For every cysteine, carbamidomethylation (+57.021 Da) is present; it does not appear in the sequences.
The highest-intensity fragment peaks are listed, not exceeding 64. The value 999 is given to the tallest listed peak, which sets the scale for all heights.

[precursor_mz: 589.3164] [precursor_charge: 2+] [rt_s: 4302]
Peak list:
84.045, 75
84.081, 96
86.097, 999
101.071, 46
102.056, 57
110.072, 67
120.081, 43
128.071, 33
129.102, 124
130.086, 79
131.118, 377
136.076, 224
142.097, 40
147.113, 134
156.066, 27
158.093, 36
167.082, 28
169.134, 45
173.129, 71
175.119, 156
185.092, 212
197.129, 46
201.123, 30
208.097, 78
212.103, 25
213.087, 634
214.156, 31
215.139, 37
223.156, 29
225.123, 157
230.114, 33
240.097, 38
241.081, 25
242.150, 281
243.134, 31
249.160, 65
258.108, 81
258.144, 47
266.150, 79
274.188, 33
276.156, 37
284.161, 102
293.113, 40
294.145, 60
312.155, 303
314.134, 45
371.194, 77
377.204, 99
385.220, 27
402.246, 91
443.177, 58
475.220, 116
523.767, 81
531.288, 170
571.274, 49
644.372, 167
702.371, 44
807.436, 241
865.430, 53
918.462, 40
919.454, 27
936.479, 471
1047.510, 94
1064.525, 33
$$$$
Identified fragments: 84.045 imm(E-H2O), 86.097 imm(L/I), 101.071 imm(Q), 102.056 imm(E), 136.076 imm(Y), 158.093 y1-NH3, 175.119 y1, 214.156 a2, 215.139 internal-LE-CO, 225.123 b2-NH3, 230.114 internal-QE-CO, 240.097 internal-QE-H2O, 242.150 b2, 243.134 internal-LE, 258.108 internal-QE, 266.150 y4++, 274.188 y2, 293.113 internal-EY, 371.194 b3, 385.220 y3-NH3, 402.246 y3, 523.767 y8-H2O++, 531.288 y4, 644.372 y5, 807.436 y6, 918.462 y7-H2O, 919.454 y7-NH3, 936.479 y7, 1047.510 y8-NH3
Candidate sequences:
1. LQEYLEQVR, probability 99%
Mods: none
Molecular formula: C52H84N14O17
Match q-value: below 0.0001

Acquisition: The biological source of the sample is Glycine max. Experimental condition: material: leaf; setting: growth chamber, vermiculite; time: 28 days after planting. The digesting enzyme was trypsin. What were the spectra measured on? Q Exactive HF.